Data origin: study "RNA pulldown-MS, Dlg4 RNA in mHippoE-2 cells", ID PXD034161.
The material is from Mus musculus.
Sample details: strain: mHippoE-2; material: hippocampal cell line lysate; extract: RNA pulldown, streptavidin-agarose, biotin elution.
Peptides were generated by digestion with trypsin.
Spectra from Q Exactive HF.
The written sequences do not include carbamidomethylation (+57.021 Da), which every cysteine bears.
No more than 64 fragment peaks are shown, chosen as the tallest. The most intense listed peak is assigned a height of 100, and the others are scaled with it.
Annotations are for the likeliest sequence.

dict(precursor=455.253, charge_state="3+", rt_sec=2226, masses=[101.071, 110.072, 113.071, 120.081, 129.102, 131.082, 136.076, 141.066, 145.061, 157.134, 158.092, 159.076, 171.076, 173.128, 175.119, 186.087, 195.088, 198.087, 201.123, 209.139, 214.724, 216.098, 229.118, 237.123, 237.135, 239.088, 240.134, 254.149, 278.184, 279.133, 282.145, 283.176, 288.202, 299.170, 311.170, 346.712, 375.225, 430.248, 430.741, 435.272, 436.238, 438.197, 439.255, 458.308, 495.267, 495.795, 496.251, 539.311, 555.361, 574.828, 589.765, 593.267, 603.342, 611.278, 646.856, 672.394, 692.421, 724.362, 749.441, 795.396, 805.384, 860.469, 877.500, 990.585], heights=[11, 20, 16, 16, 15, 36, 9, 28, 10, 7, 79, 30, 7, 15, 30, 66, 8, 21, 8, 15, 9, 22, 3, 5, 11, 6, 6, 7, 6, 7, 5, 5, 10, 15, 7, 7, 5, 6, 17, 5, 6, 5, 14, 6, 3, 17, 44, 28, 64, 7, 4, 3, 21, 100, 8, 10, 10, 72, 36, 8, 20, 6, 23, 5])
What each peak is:
m/z 175.119: y1 +R
m/z 288.202: y2 +L
m/z 458.308: y4 +AV
m/z 555.361: y5 +P
m/z 278.184: y5++
m/z 692.421: y6 +H
m/z 346.712: y6++
m/z 749.441: y7 +G
m/z 375.225: y7++
m/z 877.500: y8 +Q
m/z 439.255: y8++
m/z 990.585: y9 +L
m/z 495.795: y9++
m/z 539.311: y10++ +S
m/z 574.828: y11++ +A
m/z 603.342: y12++ +G
m/z 646.856: y13++ +S
m/z 159.076: b2 +AS
m/z 216.098: b3 +G
m/z 158.092: y1-NH3
m/z 860.469: y8-NH3
m/z 430.741: y8-NH3++
m/z 141.066: b2-H2O
m/z 198.087: b3-H2O
m/z 131.082: a2
m/z 145.061: int SG
m/z 173.128: int SL-CO
m/z 186.087: int QG
m/z 195.088: int GH
m/z 201.123: int SL
m/z 299.170: int LQG
m/z 101.071: imm Q
m/z 110.072: imm H
Call: ASGASLQGHPAVLR [99%]
Modifications: none
Formula: C58H98N20O18
Calculated monoisotopic mass: 1362.7368 Da
Backbone bonds with an ion: 12 of 13
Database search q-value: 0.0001
Protein: Neuroguidin (Ngdn, Q9DB96)
Residues: 75-88
Taxon: Mus musculus
Neutral mass: 1362.737 Da